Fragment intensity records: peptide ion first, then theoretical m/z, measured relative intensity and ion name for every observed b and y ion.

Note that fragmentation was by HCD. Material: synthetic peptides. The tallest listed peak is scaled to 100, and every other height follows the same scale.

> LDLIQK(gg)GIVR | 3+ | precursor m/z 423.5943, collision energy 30
175.119 22 y1
229.118 54 b2
274.187 20 y2
342.202 39 b3
343.719 13 y5++
387.271 13 y3
407.748 10 y6++
413.245 2 b6++
444.293 100 y4
455.286 6 b4
464.290 21 y7++
520.832 5 y8++
578.346 9 y9++
583.345 1 b5
686.431 44 y5
814.489 60 y6
825.483 1 b6
927.573 15 y7

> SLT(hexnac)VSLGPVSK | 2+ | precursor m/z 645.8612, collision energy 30
147.113 2 y1
201.123 33 b2
234.145 16 y2
430.266 61 y4
487.287 97 y5
600.372 40 y6
687.404 100 y7
786.472 33 y8

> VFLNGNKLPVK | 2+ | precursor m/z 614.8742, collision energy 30
147.113 17 y1
246.181 4 y2
247.144 72 b2
343.234 46 y3
360.228 3 b3
378.242 1 y7++
435.264 4 y8++
456.318 16 y4
491.806 29 y9++
531.293 1 b5
565.340 16 y10++
698.456 11 y6
773.430 3 b7
869.520 100 y8
886.515 5 b8
982.604 83 y9
1082.636 2 b10
1129.673 10 y10

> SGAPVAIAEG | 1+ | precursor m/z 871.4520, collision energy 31
145.061 1 b2
205.082 3 y2
216.098 6 b3
276.119 8 y3
313.151 14 b4
389.203 3 y4
412.219 36 b5
460.240 3 y5
483.256 100 b6
596.340 43 b7
656.361 16 y7
667.377 16 b8
727.398 1 y8
796.420 5 b9

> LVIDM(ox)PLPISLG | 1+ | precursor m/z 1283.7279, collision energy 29
213.160 9 b2
276.155 5 y3
326.244 3 b3
389.239 2 y4
441.271 17 b4
486.292 98 y5
588.306 69 b5
599.376 3 y6
685.359 66 b6
696.429 70 y7
798.443 100 b7
843.464 10 y8
895.496 16 b8
958.491 2 y9
1008.580 34 b9
1071.575 3 y10
1095.612 12 b10
1208.696 10 b11

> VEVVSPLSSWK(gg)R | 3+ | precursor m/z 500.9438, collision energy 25
175.119 11 y1
229.118 100 b2
328.187 21 b3
345.688 12 y4++
389.204 10 y5++
417.257 16 y2
494.272 80 y7++
514.287 15 b5
537.788 84 y8++
587.322 27 y9++
603.336 23 y3
611.340 15 b6
636.857 62 y10++
690.368 34 y4
701.378 21 y11++
724.424 5 b7
777.400 79 y5
890.484 13 y6
987.537 37 y7
1074.569 24 y8

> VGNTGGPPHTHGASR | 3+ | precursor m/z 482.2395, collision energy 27
157.097 12 b2
175.119 2 y1
264.138 2 y5++
271.140 11 b3
314.662 3 y6++
372.188 7 b4
383.191 3 y7++
390.210 6 y4
409.201 5 b9++
429.209 2 b5
431.718 4 y8++
480.244 35 y9++
508.755 30 y10++
527.268 7 y5
528.255 10 b11++
537.265 100 y11++
587.789 54 y12++
628.316 6 y6
635.800 7 b14++
644.811 28 y13++
673.321 90 y14++
765.375 2 y7
862.428 6 y8
959.481 1 y9
1073.524 1 y11

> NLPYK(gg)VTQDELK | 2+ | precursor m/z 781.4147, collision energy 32
147.113 12 y1
228.134 10 b2
260.197 11 y2
325.187 5 b3
389.239 4 y3
488.250 7 b4
504.266 9 y4
537.793 3 y8++
619.325 9 y9++
632.325 7 y5
667.851 100 y10++
724.393 4 y11++
733.373 33 y6
832.441 36 y7
1074.579 28 y8
1237.642 15 y9
1334.695 43 y10

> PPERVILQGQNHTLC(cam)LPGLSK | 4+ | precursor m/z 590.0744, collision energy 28
147.113 17 y1
234.145 17 y2
457.249 11 b12+++
490.932 22 b13+++
501.303 22 y5
579.325 6 b5
581.970 11 b15+++
616.841 11 b11++
620.329 6 y11++
685.370 6 b12++
712.869 11 y13++
754.079 100 y20+++
774.418 17 y7
872.452 6 b15++
887.502 17 y8
928.994 6 b16++
988.550 11 y9
1006.031 11 b18++

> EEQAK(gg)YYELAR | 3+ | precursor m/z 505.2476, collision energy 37
175.119 36 y1
246.156 23 y2
259.092 5 b2
326.177 1 y5++
359.240 67 y3
387.151 5 b3
458.188 3 b4
488.283 100 y4
528.777 1 y7++
651.346 99 y5
700.326 1 b5
814.409 63 y6
1056.547 3 y7
1127.584 2 y8

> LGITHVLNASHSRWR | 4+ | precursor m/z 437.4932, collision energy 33
171.113 17 b2
175.119 16 y1
361.198 2 y2
371.199 3 y5++
409.223 8 y10+++
414.715 3 y6++
450.233 8 y7++
454.909 43 y11+++
488.592 31 y12+++
507.255 26 y8++
522.303 3 b5
526.287 5 y13+++
545.294 30 y14+++
563.797 82 y9++
604.331 5 y4
613.331 100 y10++
621.372 3 b6
681.861 37 y11++
732.384 36 y12++

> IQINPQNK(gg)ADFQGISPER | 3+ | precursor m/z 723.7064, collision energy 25
175.119 3 y1
242.150 63 b2
355.234 12 b3
401.214 13 y3
469.277 15 b4
488.246 26 y4
601.330 9 y5
658.352 42 y6
681.344 3 y11++
786.410 13 y7
802.395 3 y13++
850.921 100 y14++
907.943 30 y15++
933.479 14 y8
964.485 26 y16++
1048.506 14 y9
1119.543 12 y10